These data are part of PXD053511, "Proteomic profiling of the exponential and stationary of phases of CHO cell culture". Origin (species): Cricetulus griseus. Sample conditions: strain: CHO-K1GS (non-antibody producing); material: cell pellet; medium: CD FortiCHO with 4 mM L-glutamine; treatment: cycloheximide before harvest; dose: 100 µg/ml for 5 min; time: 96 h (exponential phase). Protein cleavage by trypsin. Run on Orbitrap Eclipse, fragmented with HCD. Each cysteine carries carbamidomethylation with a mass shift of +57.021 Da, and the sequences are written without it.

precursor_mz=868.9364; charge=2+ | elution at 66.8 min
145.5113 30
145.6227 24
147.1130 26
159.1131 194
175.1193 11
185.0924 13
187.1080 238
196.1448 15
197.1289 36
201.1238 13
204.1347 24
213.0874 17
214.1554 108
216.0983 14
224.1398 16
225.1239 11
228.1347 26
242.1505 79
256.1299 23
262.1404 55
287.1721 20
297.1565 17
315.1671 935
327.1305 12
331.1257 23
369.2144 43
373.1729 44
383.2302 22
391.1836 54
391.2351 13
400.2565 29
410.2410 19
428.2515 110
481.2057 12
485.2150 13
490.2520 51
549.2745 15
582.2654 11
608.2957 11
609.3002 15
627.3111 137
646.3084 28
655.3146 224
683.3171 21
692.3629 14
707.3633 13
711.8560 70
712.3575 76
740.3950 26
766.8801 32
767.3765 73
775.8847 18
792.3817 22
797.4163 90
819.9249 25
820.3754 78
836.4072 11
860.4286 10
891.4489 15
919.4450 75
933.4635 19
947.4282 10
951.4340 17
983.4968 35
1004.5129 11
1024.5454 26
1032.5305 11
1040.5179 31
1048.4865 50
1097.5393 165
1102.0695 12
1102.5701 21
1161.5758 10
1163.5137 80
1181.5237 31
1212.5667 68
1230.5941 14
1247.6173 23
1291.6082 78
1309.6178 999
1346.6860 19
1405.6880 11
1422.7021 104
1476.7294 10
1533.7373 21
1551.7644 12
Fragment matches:
y1	147.1130
a2	159.1131
int. PD-CO	185.0924
b2	187.1080
int. PD	213.0874
int. QL-CO	214.1554
int. VQ	228.1347
int. QL	242.1505
y2	262.1404
a3	287.1721
b3-H2O	297.1565
b3	315.1671
int. PDGG	327.1305
y3-H2O	373.1729
y3	391.1836
a4	400.2565
b4-H2O	410.2410
b4	428.2515
int. HVED	481.2057
y4	490.2520
y10^2	549.2745
y5-H2O	609.3002
y5	627.3111
y12-H2O^2	646.3084
y12^2	655.3146
y13^2	711.8560
y13^2+i	712.3575
y6	740.3950
y14-H2O^2	766.8801
y14-NH3^2	767.3765
y14^2	775.8847
y7	797.4163
prec-NH3^2	860.4286
y8	983.4968
y9	1040.5179
y10	1097.5393
y11	1212.5667
b12-NH3	1230.5941
b12	1247.6173
y12-H2O	1291.6082
y12	1309.6178
b13	1346.6860
y13-NH3	1405.6880
y13	1422.7021
y14-NH3	1533.7373
Possible sequences: {"SVQLPDGGWGLHVEDK": "99%"}
PTMs: none
Precursor error: +3.0 ppm
Intensity explained: 82%
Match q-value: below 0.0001
Protein match: Terpene cyclase/mutase family member (Lss, G3H8Y0)
Location: 135-150
Organism: Cricetulus griseus